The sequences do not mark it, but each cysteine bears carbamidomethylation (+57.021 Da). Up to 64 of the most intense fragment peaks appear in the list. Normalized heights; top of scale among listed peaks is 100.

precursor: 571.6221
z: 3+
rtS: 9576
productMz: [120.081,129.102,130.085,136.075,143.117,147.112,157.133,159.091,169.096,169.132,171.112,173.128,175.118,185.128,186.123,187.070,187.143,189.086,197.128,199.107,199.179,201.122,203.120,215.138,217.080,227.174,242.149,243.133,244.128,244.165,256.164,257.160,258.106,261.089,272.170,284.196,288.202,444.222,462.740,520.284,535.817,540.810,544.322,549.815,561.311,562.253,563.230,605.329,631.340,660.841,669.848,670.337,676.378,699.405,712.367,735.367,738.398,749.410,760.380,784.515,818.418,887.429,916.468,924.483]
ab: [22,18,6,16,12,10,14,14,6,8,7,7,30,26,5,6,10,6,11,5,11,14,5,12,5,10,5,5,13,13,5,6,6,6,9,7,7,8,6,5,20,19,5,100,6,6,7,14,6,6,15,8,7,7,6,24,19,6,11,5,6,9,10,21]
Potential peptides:
1) SGVMEATLWGHQLQR | very high
Elemental formula: C74H117N23O22S; Monoisotopic mass: 1711.8464 Da; Error: -1.1 ppm; Share of listed intensity explained: 23%; Bonds covered: 7 of 14; Measured neutral mass: 1711.844 Da; Order not fixed by the main ion series: S1-V3, A6-L8, G10-H11, Q12-Q14
Fragment assignments: 159.091 = W immonium, 175.118 = y1, 244.128 = b3, 462.740 = y7^2+, 544.322 = y4, 605.329 = y10^2+, 660.841 = y11-H2O^2+, 669.848 = y11^2+, 735.367 = y12^2+, 738.398 = y6, 924.483 = y7

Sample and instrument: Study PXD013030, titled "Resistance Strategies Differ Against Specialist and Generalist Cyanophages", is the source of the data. Experimental condition: organism: Synechococcus; treatment: cyanophage infection. Digestion: trypsin. Instrument: Q Exactive, HCD.